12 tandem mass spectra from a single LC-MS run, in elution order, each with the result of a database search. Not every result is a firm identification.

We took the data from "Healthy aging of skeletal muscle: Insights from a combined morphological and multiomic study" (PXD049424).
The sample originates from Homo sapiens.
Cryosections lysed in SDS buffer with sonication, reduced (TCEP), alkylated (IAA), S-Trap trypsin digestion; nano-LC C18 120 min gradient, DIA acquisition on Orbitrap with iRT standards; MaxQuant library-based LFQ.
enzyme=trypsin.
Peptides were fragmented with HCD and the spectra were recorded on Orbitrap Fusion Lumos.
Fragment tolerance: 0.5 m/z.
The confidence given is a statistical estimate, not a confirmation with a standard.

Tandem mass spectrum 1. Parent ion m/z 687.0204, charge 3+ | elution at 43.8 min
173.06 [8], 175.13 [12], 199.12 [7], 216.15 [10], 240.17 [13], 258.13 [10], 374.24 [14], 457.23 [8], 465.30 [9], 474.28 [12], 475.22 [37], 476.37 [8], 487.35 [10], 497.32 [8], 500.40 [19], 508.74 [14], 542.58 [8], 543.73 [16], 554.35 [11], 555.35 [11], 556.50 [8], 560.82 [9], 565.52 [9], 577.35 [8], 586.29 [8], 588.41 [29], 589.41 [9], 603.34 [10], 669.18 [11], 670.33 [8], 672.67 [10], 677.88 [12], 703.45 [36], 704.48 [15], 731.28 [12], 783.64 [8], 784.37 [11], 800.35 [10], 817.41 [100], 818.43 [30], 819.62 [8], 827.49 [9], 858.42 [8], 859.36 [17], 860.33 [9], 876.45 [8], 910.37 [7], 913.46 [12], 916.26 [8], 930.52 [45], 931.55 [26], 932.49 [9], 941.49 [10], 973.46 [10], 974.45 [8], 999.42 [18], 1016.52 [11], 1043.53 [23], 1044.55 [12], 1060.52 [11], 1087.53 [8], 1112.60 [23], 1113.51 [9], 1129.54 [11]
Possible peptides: {"SKEEEQQ[Deamidated]RLINDLTAQR": "65%", "SKEEEQ[Deamidated]QRLINDLTAQR": "20%"}
Matched peaks (best match): b3^2 (173.06), y1 (175.13), b2-NH3 (199.12), b2 (216.15), y3 (374.24), b4 (474.28), y4 (475.22), y4 M+1 (476.37), b8^2 (508.74), b9^2 (565.52), b5-NH3 (586.29), y5 (588.41), y5 M+1 (589.41), b5 (603.34), y6 (703.45), y6 M+1 (704.48), b6 (731.28), y7 (817.41), y7 M+1 (818.43), y14^2 (858.42), y8-NH3 or y15-H2O^2 (913.46), y8 (930.52), y8 M+1 (931.55), b8 (1016.52), y9 (1043.53), y9 M+1 (1044.55), b9 (1129.54)

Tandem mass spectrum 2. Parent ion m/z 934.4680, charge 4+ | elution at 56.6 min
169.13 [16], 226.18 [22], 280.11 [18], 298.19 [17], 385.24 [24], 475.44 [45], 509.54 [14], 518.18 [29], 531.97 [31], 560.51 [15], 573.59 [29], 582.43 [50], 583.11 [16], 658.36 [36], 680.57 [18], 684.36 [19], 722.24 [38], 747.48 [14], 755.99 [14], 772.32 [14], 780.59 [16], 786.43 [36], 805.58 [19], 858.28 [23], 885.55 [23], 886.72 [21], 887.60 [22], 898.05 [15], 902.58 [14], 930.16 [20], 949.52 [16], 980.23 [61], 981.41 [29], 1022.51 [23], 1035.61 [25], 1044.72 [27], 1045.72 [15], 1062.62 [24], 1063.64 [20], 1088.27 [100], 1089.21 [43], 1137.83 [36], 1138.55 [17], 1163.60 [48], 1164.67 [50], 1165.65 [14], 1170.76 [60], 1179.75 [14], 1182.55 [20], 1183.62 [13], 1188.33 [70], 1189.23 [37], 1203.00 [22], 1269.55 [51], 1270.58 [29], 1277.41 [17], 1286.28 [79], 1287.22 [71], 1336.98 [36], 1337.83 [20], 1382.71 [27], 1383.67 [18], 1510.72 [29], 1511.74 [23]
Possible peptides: {"KPPVFDQHLTPVTVSEGEYVQLSC[Carbamidomethyl]HVQGSEPIR selected as M+1": "60%", "KPPVFDQHLTPVTVSEGEYVQ[Deamidated]LSC[Carbamidomethyl]HVQGSEPIR": "20%"}
Matched peaks (best match): b2 (226.18), y3 (385.24), b8^2 (475.44), b9^2 (531.97), b10^2 (582.43), y6 (658.36), b12^2 (680.57), b6 (684.36), y13^2 (755.99), b14^2 (780.59), y7 (786.43), y14^2 (805.58), y8 (885.55), b8 (949.52), y17^2 (980.23), y9 (1022.51), y18-H2O^2 (1035.61), y18^2 (1044.72), b9 (1062.62), b9 M+1 (1063.64), y19^2 (1088.27), y20^2 (1137.83), b10 (1163.60), y10 (1182.55), y10 M+1 (1183.62), y21^2 (1188.33), y11 (1269.55), y11 M+1 (1270.58), y23^2 (1286.28), y24^2 (1336.98), y12 (1382.71), y12 M+1 (1383.67), y13 (1510.72), y13 M+1 (1511.74)

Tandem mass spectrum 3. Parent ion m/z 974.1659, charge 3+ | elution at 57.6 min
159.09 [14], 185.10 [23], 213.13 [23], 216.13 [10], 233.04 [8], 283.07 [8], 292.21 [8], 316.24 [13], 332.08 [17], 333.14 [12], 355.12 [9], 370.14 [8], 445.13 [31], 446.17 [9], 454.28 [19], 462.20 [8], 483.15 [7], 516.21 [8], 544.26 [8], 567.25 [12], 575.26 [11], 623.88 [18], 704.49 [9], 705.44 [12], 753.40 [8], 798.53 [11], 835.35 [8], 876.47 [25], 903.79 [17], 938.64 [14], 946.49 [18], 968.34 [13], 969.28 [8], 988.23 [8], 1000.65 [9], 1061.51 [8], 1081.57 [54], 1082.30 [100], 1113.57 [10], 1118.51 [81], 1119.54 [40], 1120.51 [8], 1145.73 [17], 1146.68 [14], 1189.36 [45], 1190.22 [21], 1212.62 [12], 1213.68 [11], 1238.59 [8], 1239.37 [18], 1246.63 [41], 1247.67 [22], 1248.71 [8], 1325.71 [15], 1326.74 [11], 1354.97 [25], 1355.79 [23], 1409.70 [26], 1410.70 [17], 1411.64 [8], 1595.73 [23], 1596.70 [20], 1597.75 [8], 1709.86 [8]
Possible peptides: {"LVCEVSKPGAEVIWYKGDEEIIETGR": "99%"}
Explained intensity: 62%
Cleavages seen: 16 of 25
Order not shown by the fragments: L1-V2, C3-E4, P8-E11, E19-I21, T24-R26
Matched peaks: immonium W (159.09), a2 (185.10), b2 (213.13), y3 (333.14), b4 (445.13), b4 M+1 (446.17), y4 (462.20), a5 (516.21), b5 (544.26), y5 (575.26), y11^2 (623.88), y12^2 (705.44), y13^2 (798.53), y8 (946.49), parent-H2O^3 (968.34), b18^2 (988.23), y9 (1061.51), y19^2 (1081.57), b11 (1113.57), y10 (1118.51), y10 M+1 (1119.54), y20^2 (1145.73), y21^2 (1189.36), b12 (1212.62), b12 M+1 (1213.68), y22^2 (1238.59), y11 (1246.63), y11 M+1 (1247.67), b13 (1325.71), b13 M+1 (1326.74), y24^2 (1354.97), y12 (1409.70), y12 M+1 (1410.70), y13 (1595.73), y13 M+1 (1596.70)

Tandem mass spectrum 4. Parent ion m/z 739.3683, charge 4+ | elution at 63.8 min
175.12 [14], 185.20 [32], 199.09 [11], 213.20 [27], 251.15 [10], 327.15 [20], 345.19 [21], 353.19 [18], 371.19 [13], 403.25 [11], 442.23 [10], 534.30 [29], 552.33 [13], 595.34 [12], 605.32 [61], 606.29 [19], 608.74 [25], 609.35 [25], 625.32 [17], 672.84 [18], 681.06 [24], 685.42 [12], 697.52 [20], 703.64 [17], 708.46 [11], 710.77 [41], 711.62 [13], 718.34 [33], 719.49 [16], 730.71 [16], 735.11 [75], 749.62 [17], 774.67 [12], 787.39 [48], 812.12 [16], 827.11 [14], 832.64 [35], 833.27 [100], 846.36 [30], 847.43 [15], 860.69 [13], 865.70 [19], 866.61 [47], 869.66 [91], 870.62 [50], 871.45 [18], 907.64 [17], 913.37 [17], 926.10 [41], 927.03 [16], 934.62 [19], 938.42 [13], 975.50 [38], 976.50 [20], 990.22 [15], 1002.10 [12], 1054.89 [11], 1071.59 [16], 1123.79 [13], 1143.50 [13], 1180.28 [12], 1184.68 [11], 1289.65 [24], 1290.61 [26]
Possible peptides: {"DTQIHLDDALRSQ[Deamidated]EDLKEQLAMVER": "35%", "DTQLHLDDALRSQ[Deamidated]EDLKEQLAMVER": "35%", "DTQIHLDDALRSQEDLKEQLAMVER selected as M+1": "20%"}
Matched peaks (best match): y1 (175.12), b2-H2O (199.09), b3-H2O (327.15), b3 (345.19), y3 (403.25), y4 (534.30), y9^2 (552.33), b5 (595.34), y5 (605.32), y5 M+1 (606.29), b6 (708.46), y6 (718.34), y6 M+1 (719.49), parent-H2O^4 (735.11), y20^3 (787.39), y21^3 (833.27), y7 (846.36), y7 M+1 (847.43), b15^2 (869.66), b8 (938.42), y8 (975.50), y8 M+1 (976.50), b18^2 (1054.89)

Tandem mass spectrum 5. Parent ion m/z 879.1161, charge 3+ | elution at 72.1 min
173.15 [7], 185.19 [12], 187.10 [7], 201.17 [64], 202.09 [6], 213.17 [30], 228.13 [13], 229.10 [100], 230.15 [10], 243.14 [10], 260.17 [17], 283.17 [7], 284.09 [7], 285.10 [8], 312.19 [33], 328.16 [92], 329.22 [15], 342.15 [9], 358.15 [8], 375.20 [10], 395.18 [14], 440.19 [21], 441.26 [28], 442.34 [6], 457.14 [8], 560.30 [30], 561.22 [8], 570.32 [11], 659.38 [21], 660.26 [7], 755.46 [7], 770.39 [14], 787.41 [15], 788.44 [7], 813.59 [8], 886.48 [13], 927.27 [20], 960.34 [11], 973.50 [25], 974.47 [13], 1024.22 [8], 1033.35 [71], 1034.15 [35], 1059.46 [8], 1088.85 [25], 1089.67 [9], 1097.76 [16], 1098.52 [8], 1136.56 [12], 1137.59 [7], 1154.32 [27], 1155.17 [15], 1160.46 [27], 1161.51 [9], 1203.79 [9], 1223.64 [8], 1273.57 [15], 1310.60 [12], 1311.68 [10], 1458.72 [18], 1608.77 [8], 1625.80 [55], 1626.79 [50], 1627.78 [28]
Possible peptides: {"DLVIEPDVKPAFSSYSVQVGQDLK selected as M+1": "65%"}
Matched peaks: a2 (201.17), b2 (229.10), y2-NH3 (243.14), y2 (260.17), b3 (328.16), y3-NH3 (358.15), y3 (375.20), b4 (441.26), b4 M+1 (442.34), y5 (560.30), y5 M+1 (561.22), b5 (570.32), y6 (659.38), y6 M+1 (660.26), y7-NH3 (770.39), y7 (787.41), y7 M+1 (788.44), y15^2 (813.59), y8 (886.48), y17^2 (927.27), y9 (973.50), y9 M+1 (974.47), y19-H2O^2 (1024.22), y19^2 (1033.35), y20^2 (1097.76), y10 (1136.56), y10 M+1 (1137.59), y21^2 (1154.32), y22^2 (1203.79), y11 (1223.64), y12 (1310.60), y12 M+1 (1311.68), y15-NH3 (1608.77), y15 (1625.80), y15 M+1 (1626.79)

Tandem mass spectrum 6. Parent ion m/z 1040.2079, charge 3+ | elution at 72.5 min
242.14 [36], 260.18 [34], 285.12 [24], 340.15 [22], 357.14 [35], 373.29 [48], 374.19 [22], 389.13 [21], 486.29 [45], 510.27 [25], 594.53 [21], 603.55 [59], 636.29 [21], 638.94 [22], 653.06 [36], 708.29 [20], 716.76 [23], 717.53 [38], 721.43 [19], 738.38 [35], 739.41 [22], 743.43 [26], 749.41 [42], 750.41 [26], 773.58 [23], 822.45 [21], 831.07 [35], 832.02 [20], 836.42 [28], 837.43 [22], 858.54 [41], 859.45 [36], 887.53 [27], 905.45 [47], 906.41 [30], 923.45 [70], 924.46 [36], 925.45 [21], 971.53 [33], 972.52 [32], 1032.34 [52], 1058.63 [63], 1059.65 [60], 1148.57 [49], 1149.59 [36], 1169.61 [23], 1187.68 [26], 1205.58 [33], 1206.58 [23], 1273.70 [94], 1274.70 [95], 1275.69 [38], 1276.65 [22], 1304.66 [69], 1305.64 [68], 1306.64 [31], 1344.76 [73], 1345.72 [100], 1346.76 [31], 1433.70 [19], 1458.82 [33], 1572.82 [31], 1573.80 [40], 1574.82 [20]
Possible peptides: {"LQEQHLSSPQGVQLDIASQ[Deamidated]SLDQEILLK": "75%", "LQEQHLSSPQGVQLDIASQSLDQ[Deamidated]EILLK": "5%"}
Matched peaks (best match): b2 (242.14), y2 (260.18), y3 (373.29), y4 (486.29), y10^2 or b11-H2O^2 (594.53), b11^2 (603.55), b5 (636.29), b12^2 (653.06), b13^2 (716.76), a6 (721.43), y6 (743.43), b6 (749.41), b6 M+1 (750.41), b14^2 (773.58), b15^2 (831.07), b7 (836.42), y7 (858.54), b16^2 (887.53), b8-H2O (905.45), b8 (923.45), b8 M+1 (924.46), y8 (971.53), y9 (1058.63), b10 (1148.57), b10 M+1 (1149.59), y10-H2O (1169.61), y10 (1187.68), b11 (1205.58), b11 M+1 (1206.58), y11 (1274.70), y11 M+1 (1275.69), b12 (1304.66), b12 M+1 (1305.64), y12 (1345.72), y12 M+1 (1346.76), y13 (1458.82), y14 (1573.80), y14 M+1 (1574.82)

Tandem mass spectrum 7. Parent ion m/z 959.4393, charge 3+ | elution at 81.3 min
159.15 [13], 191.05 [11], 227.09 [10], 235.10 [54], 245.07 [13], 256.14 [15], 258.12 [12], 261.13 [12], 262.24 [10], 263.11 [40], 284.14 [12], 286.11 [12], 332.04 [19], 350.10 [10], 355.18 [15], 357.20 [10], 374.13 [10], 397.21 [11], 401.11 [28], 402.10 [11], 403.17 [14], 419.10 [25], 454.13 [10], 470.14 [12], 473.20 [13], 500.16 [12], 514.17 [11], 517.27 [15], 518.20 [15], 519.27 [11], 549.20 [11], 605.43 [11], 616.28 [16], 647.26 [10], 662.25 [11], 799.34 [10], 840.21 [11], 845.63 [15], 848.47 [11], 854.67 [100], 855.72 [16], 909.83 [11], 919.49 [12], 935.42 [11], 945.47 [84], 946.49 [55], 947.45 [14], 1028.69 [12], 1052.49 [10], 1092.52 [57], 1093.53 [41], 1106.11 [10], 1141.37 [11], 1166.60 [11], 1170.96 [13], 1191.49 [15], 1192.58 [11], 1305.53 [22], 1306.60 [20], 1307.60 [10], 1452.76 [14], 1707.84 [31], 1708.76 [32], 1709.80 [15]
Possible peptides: {"DFSSVEGVSMEPGTFN[Deamidated]VFPC[Carbamidomethyl]YQLHK": "45%", "DFSSVEGVSMEPGTFNVFPC[Carbamidomethyl]YQLHK selected as M+1": "25%"}
Matched peaks (best match): a2 (235.10), b2-H2O (245.07), b2 (263.11), y2 (284.14), b3-H2O (332.04), b3 (350.10), y3 (397.21), b4-H2O (419.10), y7^2 (473.20), b5-H2O (518.20), b6-H2O (647.26), b13^2 (662.25), y6 (848.47), y14^2 (854.67), y15^2 (919.49), y7 (945.47), y7 M+1 (946.49), y17^2 (1028.69), y8 (1092.52), y8 M+1 (1093.53), y20^2 (1170.96), y9 (1191.49), y9 M+1 (1192.58), y10 (1306.60)

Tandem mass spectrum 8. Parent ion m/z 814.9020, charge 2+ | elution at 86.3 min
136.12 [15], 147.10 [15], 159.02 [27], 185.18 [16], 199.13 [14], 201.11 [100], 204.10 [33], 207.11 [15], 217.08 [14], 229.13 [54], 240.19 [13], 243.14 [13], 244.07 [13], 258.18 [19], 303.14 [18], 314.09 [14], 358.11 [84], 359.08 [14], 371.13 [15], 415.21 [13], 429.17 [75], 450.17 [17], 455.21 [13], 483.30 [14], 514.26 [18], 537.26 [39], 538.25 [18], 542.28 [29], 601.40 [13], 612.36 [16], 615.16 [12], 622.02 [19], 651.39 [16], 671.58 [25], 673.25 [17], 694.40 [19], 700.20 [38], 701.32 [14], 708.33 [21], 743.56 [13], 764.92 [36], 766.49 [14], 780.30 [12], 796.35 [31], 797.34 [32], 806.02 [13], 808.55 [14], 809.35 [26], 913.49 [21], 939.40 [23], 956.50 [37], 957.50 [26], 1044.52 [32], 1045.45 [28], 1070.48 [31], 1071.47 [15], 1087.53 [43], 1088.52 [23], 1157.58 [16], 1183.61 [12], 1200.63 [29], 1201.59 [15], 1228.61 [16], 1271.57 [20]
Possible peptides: {"DLEALMFDR[Deamidated]SFVGK": "90%"}
Explained intensity: 56%
Cleavages seen: 12 of 13
Order not shown by the fragments: D1-L2
Matched peaks: y1 (147.10), a2 (201.11), y2 (204.10), b2 (229.13), y3 (303.14), b3 (358.11), b3 M+1 (359.08), b4 (429.17), y4 (450.17), a5 (514.26), y5 (537.26), y5 M+1 (538.25), b5 (542.28), b6 (673.25), y6 (694.40), parent-H2O^2 (806.02), y7 (809.35), y8-NH3 (939.40), y8 (956.50), y8 M+1 (957.50), y9-NH3 (1070.48), y9-NH3 M+1 (1071.47), y9 (1087.53), y9 M+1 (1088.52), y10-NH3 (1183.61), y10 (1200.63), y10 M+1 (1201.59), y11 (1271.57)

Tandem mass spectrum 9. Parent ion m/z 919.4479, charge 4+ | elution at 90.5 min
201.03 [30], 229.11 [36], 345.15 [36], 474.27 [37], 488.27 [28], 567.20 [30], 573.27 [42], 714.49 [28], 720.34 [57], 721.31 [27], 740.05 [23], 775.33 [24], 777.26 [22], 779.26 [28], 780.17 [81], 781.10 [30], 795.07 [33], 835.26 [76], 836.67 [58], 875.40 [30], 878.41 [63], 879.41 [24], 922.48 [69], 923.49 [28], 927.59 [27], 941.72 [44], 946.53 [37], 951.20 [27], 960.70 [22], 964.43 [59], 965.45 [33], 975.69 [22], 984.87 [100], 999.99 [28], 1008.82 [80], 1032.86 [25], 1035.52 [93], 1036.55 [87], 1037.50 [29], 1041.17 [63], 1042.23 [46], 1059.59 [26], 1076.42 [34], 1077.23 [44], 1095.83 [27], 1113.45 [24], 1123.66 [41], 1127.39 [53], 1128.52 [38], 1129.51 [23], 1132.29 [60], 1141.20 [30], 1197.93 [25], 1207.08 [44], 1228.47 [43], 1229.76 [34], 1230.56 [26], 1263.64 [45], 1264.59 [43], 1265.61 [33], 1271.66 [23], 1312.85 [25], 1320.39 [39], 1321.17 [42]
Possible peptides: {"KIEFEQFLPMMQAISN[Ammonia-loss]NKDQATYEDFVEGLR": "30%", "KIEFEQFLPMMQAISNN[Ammonia-loss]KDQATYEDFVEGLR": "30%", "KIEFEQFLPMMQAISNNKDQ[Ammonia-loss]ATYEDFVEGLR": "10%"}
Matched peaks (best match): y3 (345.15), y4 (474.27), y5 (573.27), y12^2 (714.49), y6 (720.34), y6 M+1 (721.31), b6 (775.33), y7 (835.26), b7 (922.48), b7 M+1 (923.49), y16^2 (941.72), y8 (964.43), y8 M+1 (965.45), y17^2 (984.87), b8 (1035.52), y19^2 (1077.23), y9 (1127.39), y9 M+1 (1128.52), y20^2 (1141.20), y10 (1228.47), b10 (1263.64), b10 M+1 (1264.59), y23^2 (1320.39)

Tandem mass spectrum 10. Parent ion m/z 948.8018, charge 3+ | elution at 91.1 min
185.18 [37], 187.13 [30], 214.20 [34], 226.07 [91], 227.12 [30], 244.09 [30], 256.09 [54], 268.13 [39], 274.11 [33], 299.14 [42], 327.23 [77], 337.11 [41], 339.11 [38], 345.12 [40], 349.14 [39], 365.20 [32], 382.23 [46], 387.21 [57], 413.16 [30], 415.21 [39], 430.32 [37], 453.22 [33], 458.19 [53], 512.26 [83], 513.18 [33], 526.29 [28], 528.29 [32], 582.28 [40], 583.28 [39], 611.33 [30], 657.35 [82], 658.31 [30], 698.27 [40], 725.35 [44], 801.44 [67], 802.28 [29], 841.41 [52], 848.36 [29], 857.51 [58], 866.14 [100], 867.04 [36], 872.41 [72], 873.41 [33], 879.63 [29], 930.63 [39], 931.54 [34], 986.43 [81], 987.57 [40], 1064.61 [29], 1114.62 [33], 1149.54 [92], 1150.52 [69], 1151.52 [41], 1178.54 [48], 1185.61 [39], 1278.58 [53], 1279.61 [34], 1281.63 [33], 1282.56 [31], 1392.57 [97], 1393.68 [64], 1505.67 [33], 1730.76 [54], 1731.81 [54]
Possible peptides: {"LAAAMPVAFLEPQLNEYNACSVYTTK": "99%"}
Explained intensity: 52%
Cleavages seen: 17 of 25
Order not shown by the fragments: L1-A2, P6-A8, F9-L10, P12-Q13, N18-A19, T24-K26
Matched peaks: b2 (185.18), b3 (256.09), b4 (327.23), y3 (349.14), b5 (458.19), y4 (512.26), y4 M+1 (513.18), y5 (611.33), y6 (698.27), b8 (725.35), y7 (801.44), y7 M+1 (802.28), b16^2 (848.36), y15^2 (866.14), y8 or b9 (872.41), y16^2 (930.63), y9 (986.43), y9 M+1 (987.57), b11 (1114.62), y10 (1149.54), y10 M+1 (1150.52), y11 (1278.58), y11 M+1 (1279.61), y12 (1392.57), y12 M+1 (1393.68), y13 (1505.67), y15 (1730.76), y15 M+1 (1731.81)

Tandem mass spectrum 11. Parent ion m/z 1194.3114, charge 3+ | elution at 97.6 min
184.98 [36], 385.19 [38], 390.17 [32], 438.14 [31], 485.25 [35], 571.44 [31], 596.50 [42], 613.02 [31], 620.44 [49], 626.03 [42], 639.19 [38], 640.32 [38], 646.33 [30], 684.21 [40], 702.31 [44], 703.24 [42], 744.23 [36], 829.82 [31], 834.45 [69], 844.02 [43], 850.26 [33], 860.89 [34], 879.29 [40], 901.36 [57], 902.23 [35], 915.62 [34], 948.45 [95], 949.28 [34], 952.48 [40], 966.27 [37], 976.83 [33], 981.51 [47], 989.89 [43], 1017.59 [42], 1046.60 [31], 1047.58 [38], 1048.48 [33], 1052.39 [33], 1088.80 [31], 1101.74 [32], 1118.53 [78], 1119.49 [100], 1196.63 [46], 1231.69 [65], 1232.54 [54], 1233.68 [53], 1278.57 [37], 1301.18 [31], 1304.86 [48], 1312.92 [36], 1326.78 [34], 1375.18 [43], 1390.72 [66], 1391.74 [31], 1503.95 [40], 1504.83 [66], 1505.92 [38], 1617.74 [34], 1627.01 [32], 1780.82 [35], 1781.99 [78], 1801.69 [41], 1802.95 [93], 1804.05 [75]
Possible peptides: {"GITSVVPSHQATVLLFEPSN[Deamidated]GTLLAVMDGNVITAK": "45%", "GITSVVPSHQATVLLFEPSNGTLLAVMDGNVITAK selected as M+1": "20%", "GITSVVPSHQ[Deamidated]ATVLLFEPSNGTLLAVMDGNVITAK": "5%", "GITSVVPSHQATVLLFEPSNGTLLAVMDGN[Deamidated]VITAK": "5%"}
Matched peaks (best match): y7 (702.31), y18^2 (901.36), y9 (948.45), y9 M+1 (949.28), y19^2 (966.27), y10 (1047.58), y11 (1118.53), b22^2 (1119.49), y12 (1231.69), y12 M+1 (1232.54), b14 (1390.72), b14 M+1 (1391.74), b15 or y29-H2O^2 (1503.95), y16 (1617.74)

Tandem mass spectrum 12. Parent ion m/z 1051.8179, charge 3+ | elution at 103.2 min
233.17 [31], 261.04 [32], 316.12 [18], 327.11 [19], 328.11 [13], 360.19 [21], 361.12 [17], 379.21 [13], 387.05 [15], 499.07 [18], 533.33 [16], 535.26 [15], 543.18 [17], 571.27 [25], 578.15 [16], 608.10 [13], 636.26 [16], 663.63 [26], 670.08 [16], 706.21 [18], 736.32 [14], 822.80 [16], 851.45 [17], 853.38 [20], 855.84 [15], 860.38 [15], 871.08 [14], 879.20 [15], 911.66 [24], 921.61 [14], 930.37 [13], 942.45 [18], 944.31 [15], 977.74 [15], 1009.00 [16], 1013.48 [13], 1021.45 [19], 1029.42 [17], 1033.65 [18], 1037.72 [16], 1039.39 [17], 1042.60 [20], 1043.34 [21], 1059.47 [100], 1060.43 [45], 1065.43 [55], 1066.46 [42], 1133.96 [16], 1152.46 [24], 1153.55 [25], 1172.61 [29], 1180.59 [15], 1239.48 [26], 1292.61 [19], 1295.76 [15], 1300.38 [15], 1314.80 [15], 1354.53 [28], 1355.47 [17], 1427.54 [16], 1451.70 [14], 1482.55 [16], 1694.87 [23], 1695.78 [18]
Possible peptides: {"AMLAAIYNTTELVM[Oxidation]MQDSSPDFEDTWR selected as M+2": "55%", "AMLAAIYNTTELVMM[Oxidation]QDSSPDFEDTWR selected as M+2": "30%", "AMLAAIYN[Deamidated]TTELVM[Oxidation]MQDSSPDFEDTWR selected as M+1": "5%"}
Matched peaks (best match): b3 (316.12), y2 (361.12), b4 (387.05), y8^2 (533.33), b6 (571.27), y5 (706.21), y6 (853.38), y15^2 (930.37), y17-H2O^2 (1042.60), y8 (1065.43), y8 M+1 (1066.46), y9 (1152.46), y10 (1239.48), b12 (1292.61), y11 (1354.53), y11 M+1 (1355.47), y12 (1482.55)